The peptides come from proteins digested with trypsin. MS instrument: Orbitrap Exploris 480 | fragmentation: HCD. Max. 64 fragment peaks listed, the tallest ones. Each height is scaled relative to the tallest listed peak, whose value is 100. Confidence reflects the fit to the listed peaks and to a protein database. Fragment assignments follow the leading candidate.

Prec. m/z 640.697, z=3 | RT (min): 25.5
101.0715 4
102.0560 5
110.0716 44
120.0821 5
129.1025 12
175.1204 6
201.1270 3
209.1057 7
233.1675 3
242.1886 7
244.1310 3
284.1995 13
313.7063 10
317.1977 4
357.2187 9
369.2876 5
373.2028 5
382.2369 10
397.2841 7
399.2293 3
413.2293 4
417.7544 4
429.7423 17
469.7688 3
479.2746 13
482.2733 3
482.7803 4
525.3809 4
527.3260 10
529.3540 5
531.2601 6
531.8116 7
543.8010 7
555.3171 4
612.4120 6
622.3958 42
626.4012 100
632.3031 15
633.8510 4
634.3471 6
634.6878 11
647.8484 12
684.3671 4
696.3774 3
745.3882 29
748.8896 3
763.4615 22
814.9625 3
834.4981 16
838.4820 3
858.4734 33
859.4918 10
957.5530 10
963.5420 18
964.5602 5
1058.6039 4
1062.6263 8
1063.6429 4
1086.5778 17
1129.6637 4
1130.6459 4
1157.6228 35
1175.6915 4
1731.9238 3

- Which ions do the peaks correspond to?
  175.1204 is y1, 317.1977 is y3, 529.3540 is y5, 626.4012 is y6, 313.7063 is y6++, 763.4615 is y7, 382.2369 is y7++, 834.4981 is y8, 417.7544 is y8++, 963.5420 is y9, 482.2733 is y9++, 1062.6263 is y10, 531.8116 is y10++, 1175.6915 is y11, 531.2601 is b5, 632.3031 is b6, 745.3882 is b7, 373.2028 is b7++, 858.4734 is b8, 429.7423 is b8++, 957.5530 is b9, 479.2746 is b9++, 1086.5778 is b10, 543.8010 is b10++, 1157.6228 is b11, 647.8484 is b12++, 696.3774 is b13++, 399.2293 is y4-NH3, 634.6878 is p-H2O+++, 209.1057 is internal AH, 284.1995 is internal LVA, 102.0560 is immonium E, 110.0716 is immonium H

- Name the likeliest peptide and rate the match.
  RTSADTILVEAHPLVAAR (very high, 99%)

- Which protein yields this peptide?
  Ribonuclease G (SAMN02745219_01481, A0A1M6FIM5, Desulfofundulus thermosubterraneus), residues 431 to 448.

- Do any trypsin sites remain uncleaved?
  The sequence shows 1: after R1.

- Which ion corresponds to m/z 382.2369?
  m/z 382.2369 is due to y7++, that is, the last 7 residues (HPLVAAR), charge 2+.

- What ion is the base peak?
  The identity of the m/z 626.4012 peak is y6: the last 6 residues (PLVAAR), charge 1+.